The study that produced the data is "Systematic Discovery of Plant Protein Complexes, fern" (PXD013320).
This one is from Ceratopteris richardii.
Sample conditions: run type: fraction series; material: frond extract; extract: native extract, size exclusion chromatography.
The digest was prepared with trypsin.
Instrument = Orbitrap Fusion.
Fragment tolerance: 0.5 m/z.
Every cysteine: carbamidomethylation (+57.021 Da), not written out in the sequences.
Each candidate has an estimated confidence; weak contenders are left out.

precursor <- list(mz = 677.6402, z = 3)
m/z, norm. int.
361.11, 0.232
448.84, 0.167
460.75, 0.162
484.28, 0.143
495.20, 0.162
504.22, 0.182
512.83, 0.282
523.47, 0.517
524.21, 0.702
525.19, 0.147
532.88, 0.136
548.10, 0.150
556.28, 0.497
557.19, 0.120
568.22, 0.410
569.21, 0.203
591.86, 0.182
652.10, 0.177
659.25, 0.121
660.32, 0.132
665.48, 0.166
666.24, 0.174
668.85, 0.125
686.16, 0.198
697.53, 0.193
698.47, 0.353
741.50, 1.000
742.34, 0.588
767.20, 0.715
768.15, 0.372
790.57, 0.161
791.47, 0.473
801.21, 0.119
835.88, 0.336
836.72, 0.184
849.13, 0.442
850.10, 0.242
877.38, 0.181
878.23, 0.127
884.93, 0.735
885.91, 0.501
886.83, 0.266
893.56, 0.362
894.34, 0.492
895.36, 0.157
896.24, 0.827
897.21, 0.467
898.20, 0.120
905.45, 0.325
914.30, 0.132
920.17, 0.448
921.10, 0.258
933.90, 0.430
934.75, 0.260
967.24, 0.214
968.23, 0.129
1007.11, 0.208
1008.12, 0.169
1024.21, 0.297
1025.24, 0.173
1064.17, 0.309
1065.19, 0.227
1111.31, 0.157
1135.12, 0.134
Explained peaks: 361.11 = y3 +TLK | 524.21 = y4 +Y | 652.10 = y5 +Q | 767.20 = y6 +D | 896.24 = y7 +E | 967.24 = y8 +A | 484.28 = y8²⁺ | 1024.21 = y9 +G | 512.83 = y9²⁺ | 1111.31 = y10 +S | 556.28 = y10²⁺ | 591.86 = y11²⁺ +A | 894.34 = y15²⁺ | 686.16 = b5 | 849.13 = b6 +Y | 920.17 = b7 +A | 1007.11 = b8 +S | 1064.17 = b9 +G | 532.88 = b9²⁺ | 1135.12 = b10 +A | 568.22 = b10²⁺ | 835.88 = b14²⁺ | 877.38 = b15-H2O²⁺ | 933.90 = b16-H2O²⁺ | 525.19 = y4 iso1 | 768.15 = y6 iso1 | 850.10 = b6 iso1 | 897.21 = y7 iso1 | 921.10 = b7 iso1 | 968.23 = y8 iso1 | 1008.12 = b8 iso1 | 1025.24 = y9 iso1 | 1065.19 = b9 iso1
Candidates, best first:
#1 MIYDYYASGAEDQYTLK (confidence 0.99)
Formula: C92H131N19O31S | Theoretical neutral mass: 2029.8979 Da | Precursor mass error: +0.4 ppm | Cleavages seen: 11 of 16 | Organism: Ceratopteris richardii | Residues whose order the peaks leave open: M1-I2, Y3-Y5, T15-K17